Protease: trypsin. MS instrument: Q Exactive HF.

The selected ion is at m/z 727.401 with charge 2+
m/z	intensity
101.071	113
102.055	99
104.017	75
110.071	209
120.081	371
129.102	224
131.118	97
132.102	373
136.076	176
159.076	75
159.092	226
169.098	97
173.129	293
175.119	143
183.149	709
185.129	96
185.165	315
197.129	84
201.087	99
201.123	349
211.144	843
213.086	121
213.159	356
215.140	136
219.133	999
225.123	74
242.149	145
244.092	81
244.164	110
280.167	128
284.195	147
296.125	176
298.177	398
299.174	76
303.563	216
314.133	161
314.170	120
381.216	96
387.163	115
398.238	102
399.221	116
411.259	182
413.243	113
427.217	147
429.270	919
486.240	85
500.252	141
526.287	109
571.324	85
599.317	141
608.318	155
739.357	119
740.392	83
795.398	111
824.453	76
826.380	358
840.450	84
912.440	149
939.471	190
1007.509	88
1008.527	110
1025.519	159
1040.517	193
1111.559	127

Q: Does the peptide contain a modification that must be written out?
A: The answer is no.

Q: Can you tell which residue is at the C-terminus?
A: The residue is leucine or isoleucine (L/I).

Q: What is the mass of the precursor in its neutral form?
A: The calculation (m/z − 1.00728) × 2 returns 1452.787 Da.

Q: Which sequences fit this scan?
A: VLAEWPDTLPLSL
P(correct): 99%

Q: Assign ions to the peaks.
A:
y1: 132.102
y2: 219.133
y4: 429.270
b2: 213.159
b3: 284.195
b4: 413.243
b5: 599.317
b8: 912.440
b9: 1025.519
y2-H2O: 201.123
y4-H2O: 411.259
b9-H2O: 1007.509
a2: 185.165
a5: 571.324
internal PLS-H2O: 280.167
internal PDT-H2O: 296.125
internal PLS: 298.177
internal PDT: 314.133
internal LAE: 314.170
internal AEW: 387.163
internal PDTL: 427.217
internal LAEW: 500.252
imm(E): 102.055
imm(W): 159.092

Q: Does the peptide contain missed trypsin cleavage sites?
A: Zero.

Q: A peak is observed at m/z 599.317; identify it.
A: Identity of m/z 599.317: b5 - the first 5 residues (VLAEW), charge 1+.

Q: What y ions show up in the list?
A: y1, y2 and y4.

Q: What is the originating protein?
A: Prostaglandin reductase 1 (PTGR1, Q3SZJ4), residues 105 to 117.